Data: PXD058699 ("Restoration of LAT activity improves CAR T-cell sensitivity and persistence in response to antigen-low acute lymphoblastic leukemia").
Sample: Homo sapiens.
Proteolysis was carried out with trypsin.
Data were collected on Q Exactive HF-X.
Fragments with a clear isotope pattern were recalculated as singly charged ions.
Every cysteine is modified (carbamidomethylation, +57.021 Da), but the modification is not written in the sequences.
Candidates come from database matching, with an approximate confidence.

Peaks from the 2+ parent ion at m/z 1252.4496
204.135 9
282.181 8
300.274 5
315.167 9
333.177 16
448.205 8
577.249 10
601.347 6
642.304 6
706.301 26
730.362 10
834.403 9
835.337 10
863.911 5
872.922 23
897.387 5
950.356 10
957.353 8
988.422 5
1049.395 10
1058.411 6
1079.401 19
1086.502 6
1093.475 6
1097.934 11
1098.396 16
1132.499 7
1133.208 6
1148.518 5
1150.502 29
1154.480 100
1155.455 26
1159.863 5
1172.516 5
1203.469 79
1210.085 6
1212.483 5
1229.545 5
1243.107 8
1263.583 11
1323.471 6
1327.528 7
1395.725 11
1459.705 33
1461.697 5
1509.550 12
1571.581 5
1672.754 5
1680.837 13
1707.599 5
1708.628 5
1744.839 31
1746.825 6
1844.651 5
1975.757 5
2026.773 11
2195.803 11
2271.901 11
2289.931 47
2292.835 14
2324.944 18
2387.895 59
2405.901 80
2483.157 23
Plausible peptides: {"LPALS[Phospho]HS[Phospho]EGEEDEDEEEDEGK": 0.99}
Chemical formula: C94H144N24O52P2
Calculated monoisotopic mass: 2502.8837 Da
Mass error: +0.4 ppm
Intensity explained: 31%
Bond coverage: 11 of 20
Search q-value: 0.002
From protein: Peregrin (BRPF1, P55201)
Position in protein: 456-476
Precursor neutral mass: 2502.885 Da
Order not fixed by the main ion series: L1-A3, L4-E8, G9-E10, E11-D12, G20-K21
Ions assigned:
204.135	y2
282.181	b3
315.167	y3-H2O
333.177	y3
448.205	y4
577.249	y5
601.347	b6-H3PO4
706.301	y6
835.337	y7
897.387	b8-H3PO4
950.356	y8
1079.401	y9
1098.396	y19-H3PO4 2+
1203.469	parent-H3PO4 2+
1212.483	b11-H3PO4
1323.471	y11
1327.528	b12-H3PO4
1509.550	y13
1571.581	b14-H3PO4
1707.599	y15-H3PO4
1844.651	y16-H3PO4
2195.803	y19-H3PO4
2292.835	y20-H3PO4